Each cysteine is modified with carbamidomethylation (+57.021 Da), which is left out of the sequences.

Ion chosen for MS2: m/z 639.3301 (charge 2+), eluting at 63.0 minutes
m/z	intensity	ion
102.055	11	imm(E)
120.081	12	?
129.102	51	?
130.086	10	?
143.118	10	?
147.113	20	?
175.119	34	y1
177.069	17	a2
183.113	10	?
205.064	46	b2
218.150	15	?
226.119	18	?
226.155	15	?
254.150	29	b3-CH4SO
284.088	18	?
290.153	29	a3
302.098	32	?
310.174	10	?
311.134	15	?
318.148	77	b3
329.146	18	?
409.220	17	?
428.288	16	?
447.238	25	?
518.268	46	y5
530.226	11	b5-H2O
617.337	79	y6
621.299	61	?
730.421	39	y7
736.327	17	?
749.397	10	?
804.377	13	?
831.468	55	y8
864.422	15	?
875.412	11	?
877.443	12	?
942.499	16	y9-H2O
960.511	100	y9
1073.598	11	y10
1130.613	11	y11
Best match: M(ox)GIETIVAGTNR - 0.99
Molecular formula: C52H92N16O19S; Share of listed intensity explained: 57%; Cleavages seen: 8 of 11; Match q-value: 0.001; Source protein: PARP-type domain-containing protein (D9Q98_010164, A0A9D4TMZ4); Precursor neutral mass: 1276.646 Da

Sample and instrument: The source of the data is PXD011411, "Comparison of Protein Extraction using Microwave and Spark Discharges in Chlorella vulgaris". Sample species: Chlorella vulgaris. Conditions of this sample: material: whole cells; treatment: spark discharge; extract: pellet; time: directly processed. Cleaved with trypsin. Instrument = Q Exactive; fragmentation = HCD.